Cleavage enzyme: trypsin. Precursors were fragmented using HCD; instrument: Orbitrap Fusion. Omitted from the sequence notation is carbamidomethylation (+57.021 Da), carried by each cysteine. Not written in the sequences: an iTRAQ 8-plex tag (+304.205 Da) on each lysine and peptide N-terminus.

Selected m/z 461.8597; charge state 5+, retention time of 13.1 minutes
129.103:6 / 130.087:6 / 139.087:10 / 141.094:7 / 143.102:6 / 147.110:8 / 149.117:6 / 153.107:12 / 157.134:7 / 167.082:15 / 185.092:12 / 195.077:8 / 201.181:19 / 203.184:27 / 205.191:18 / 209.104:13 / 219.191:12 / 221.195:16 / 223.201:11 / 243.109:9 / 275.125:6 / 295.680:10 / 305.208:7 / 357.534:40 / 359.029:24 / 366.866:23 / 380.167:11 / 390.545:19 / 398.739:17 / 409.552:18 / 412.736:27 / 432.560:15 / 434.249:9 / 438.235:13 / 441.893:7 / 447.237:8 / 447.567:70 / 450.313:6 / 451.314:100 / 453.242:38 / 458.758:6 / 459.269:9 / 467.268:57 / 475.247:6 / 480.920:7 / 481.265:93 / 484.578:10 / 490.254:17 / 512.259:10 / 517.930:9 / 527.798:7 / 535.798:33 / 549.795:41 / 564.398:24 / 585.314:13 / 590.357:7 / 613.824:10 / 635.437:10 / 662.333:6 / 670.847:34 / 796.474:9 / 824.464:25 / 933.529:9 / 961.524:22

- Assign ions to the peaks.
  y1 +K: 451.314
y2 +L: 564.398
y3 +A: 635.437
b1 +E: 434.249
b2 +R: 590.357
b2 2+: 295.680
b4 +PH: 824.464
b4 2+: 412.736
b5 +H: 961.524
b5 2+: 481.265
b6 2+ +H: 549.795
b6 3+: 366.866
b7 2+ +A: 585.314
b7 3+: 390.545
b8 2+ +G: 613.824
b8 3+: 409.552
b9 2+ +N: 670.847
b9 3+: 447.567
b10 3+ +Q: 490.254
b9-NH3 2+: 662.333
a4: 796.474
a5: 933.529
HA internal: 209.104
NQ internal: 243.109
HH internal: 275.125
HAGN internal: 380.167

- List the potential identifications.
  ERPHHHAGNQTTALK, probability 0.99

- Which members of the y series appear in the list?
  y1, y2 and y3.

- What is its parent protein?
  Nebulin isoform 3 (A0A481BBQ7), residues 5176 to 5190; it is shared, with other genes numbering 83.